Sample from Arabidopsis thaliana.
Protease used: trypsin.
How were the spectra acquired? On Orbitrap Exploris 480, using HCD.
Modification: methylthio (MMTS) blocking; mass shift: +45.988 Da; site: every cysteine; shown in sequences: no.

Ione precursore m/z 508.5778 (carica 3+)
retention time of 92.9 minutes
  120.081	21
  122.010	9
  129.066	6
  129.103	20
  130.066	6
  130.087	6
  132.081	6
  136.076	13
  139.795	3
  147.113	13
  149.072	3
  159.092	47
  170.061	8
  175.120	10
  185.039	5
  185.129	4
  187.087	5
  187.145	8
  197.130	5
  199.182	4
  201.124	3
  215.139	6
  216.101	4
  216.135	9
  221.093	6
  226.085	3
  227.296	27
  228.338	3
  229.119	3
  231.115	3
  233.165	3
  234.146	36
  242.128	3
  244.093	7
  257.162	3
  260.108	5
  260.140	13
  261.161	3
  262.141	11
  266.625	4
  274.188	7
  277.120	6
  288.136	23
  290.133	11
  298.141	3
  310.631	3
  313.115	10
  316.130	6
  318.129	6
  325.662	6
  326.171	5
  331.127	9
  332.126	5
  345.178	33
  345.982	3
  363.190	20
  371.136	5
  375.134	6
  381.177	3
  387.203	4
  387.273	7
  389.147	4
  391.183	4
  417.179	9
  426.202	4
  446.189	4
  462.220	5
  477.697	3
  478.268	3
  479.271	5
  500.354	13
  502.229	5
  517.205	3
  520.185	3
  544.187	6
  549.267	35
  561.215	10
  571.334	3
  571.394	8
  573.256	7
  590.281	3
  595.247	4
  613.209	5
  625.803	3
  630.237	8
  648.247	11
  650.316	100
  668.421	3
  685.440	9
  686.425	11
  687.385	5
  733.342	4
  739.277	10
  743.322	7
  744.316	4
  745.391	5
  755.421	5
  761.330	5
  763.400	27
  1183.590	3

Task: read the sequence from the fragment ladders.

The precursor at m/z 508.5778 with charge 3+ has a neutral mass of 1522.712 Da.

In the y series, reading runs from the C-terminus and begins at water plus a proton (19.018):
y1 147.113: +128.095 = K
y2 234.146: +87.033 = S
y3 363.190: +129.044 = E
y4 549.267: +186.077 = W
y5 650.316: +101.049 = T
y6 763.400: +113.084 = L/I
How far from the last y ion to MH+? 760.32 = a stretch that the mass alone does not identify

Starting from a proton (1.007), the b series reads from the N-terminus:
b2 318.129: +317.122 = perhaps M + W (order unknown)
b3 446.189: +128.060 = Q
b4 561.215: +115.026 = D
b5 648.247: +87.032 = S
b6 761.330: +113.083 = L/I

These singly charged ions give only part of the sequence: <317.122>QDSLLTWESK. L stands for leucine or isoleucine, which have the same mass.

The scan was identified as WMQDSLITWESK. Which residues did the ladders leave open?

WM accounts for the 317.122 gap (calc. 317.120).
Calculated mass 1522.713 Da; observed 1522.712 Da.

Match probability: 0.99
Ions assigned: [(147.11, "y(1)"), (234.15, "y(2)"), (363.19, "y(3)"), (549.27, "y(4)"), (650.32, "y(5)"), (325.66, "y(5)^2"), (763.40, "y(6)"), (318.13, "b(2)"), (446.19, "b(3)"), (561.22, "b(4)"), (648.25, "b(5)"), (761.33, "b(6)"), (129.10, "y(1)-18"), (130.09, "y(1)-17"), (216.14, "y(2)-18"), (345.18, "y(3)-18"), (266.63, "y(4)-17^2"), (745.39, "y(6)-18"), (544.19, "b(4)-17"), (630.24, "b(5)-18"), (743.32, "b(6)-18"), (290.13, "a(2)"), (187.15, "internal IT-28"), (197.13, "internal IT-18"), (201.12, "internal SL"), (215.14, "internal IT"), (216.10, "internal QD-28"), (244.09, "internal QD"), (260.11, "internal MQ"), (260.14, "internal TW-28"), (288.14, "internal TW"), (313.12, "internal QDS-18"), (316.13, "internal WE"), (331.13, "internal QDS"), (375.13, "internal MQD"), (417.18, "internal TWE"), (159.09, "immonium W")]